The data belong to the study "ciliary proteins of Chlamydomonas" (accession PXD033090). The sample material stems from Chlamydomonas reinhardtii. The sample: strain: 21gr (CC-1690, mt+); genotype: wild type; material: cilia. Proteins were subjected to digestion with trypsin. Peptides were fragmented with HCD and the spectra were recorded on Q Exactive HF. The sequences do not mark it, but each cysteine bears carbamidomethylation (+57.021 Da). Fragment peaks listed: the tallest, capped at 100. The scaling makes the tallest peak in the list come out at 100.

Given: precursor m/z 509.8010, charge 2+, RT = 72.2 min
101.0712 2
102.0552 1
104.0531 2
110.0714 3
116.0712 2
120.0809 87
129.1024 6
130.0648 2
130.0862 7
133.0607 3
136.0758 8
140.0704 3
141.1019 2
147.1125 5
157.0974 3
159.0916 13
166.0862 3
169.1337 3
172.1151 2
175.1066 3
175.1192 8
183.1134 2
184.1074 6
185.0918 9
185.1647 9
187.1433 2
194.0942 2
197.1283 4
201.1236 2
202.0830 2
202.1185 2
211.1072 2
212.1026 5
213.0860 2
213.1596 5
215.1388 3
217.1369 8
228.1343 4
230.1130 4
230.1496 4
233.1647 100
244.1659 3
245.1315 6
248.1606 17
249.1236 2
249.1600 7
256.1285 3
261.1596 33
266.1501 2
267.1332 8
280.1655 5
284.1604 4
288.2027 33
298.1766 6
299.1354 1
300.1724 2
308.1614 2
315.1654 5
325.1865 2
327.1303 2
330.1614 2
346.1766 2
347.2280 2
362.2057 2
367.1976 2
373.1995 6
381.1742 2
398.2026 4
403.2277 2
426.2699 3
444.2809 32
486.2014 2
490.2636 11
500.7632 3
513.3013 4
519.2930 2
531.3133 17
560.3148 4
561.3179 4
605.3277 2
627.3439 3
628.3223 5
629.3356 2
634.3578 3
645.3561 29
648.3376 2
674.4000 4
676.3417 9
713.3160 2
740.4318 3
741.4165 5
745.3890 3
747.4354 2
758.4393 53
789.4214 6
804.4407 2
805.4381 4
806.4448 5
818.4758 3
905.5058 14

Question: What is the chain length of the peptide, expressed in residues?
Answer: 9 residues long.

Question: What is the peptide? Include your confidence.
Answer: LFLNSPVTK (confidence 0.99)

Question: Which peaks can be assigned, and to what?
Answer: 120.0809 (immonium F), 129.1024 (y1-18), 130.0862 (y1-17), 147.1125 (y1), 157.0974 (int. SP-28), 169.1337 (int. PV-28), 183.1134 (int. VT-18), 185.0918 (int. SP), 197.1283 (int. PV), 201.1236 (int. VT), 202.0830 (int. NS), 228.1343 (int. LN), 230.1496 (y2-18), 233.1647 (a2), 248.1606 (y2), 261.1596 (b2), 266.1501 (int. SPV-18), 280.1655 (int. PVT-18), 284.1604 (int. SPV), 298.1766 (int. PVT), 299.1354 (int. NSP), 315.1654 (int. LNS), 347.2280 (y3), 398.2026 (int. NSPV), 426.2699 (y4-18), 444.2809 (y4), 513.3013 (y5-18), 531.3133 (y5), 627.3439 (y6-18), 645.3561 (y6), 740.4318 (y7-18), 741.4165 (y7-17), 758.4393 (y7), 905.5058 (y8)
Apparently also in the isolation window: QTLWSDIR (2+, m/z 509.77): 175.1192 (y1), 230.1130 (b2), 288.2027 (y2), 403.2277 (y3), 490.2636 (y4), 676.3417 (y5), 789.4214 (y6)